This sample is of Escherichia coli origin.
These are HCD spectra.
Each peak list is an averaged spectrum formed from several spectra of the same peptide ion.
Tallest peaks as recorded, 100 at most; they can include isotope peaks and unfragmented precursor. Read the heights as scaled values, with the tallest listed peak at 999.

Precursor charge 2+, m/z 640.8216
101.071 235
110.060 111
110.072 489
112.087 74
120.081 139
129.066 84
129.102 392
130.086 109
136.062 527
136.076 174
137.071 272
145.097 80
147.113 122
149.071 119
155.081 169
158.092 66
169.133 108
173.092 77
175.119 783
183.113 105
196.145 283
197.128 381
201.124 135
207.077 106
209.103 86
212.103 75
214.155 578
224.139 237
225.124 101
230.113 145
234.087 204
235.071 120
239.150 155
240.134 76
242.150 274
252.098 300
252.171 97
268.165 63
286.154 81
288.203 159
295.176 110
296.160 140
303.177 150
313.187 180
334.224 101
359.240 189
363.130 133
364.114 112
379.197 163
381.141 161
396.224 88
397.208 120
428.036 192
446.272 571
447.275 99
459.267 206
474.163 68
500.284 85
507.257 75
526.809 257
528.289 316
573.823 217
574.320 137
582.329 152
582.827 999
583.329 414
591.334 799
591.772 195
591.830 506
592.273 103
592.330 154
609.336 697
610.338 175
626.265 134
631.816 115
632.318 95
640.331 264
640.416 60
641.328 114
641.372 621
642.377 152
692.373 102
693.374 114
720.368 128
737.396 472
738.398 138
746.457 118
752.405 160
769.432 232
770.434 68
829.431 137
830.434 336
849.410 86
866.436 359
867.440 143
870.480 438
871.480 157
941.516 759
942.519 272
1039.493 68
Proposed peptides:
1) QLATQLS[+79.9663]GVQR: 0.99
Theoretical neutral mass: 1279.6286 Da
Explained intensity: 28%
Cleavages seen: 6 of 10
Protein match: Enterobactin synthase component F (entF, P11454)
Protein positions: 238-248
Protein's organism: Escherichia coli
Interpreted peaks:
y1 175.12
y2 303.18
y4 459.27
y5 626.27
y9 1039.49
b2 242.15
b3 313.19
y1-NH3 158.09
y2-NH3 286.15
y5-H3PO4 528.29
y7-H3PO4 769.43
y8-H3PO4 870.48
y9-H3PO4 941.52
b2-H2O 224.14
b2-NH3 225.12
b3-H2O 295.18
b3-NH3 296.16
b4-H2O 396.22
b4-NH3 397.21
a1 101.07
a2 214.16
parent-H2O++ 631.82
imm(R-NH3) 112.09
parent-H2O++ 13C 632.32
y7-H3PO4 13C 770.43
y8-H3PO4 13C 871.48
y9-H3PO4 13C 942.52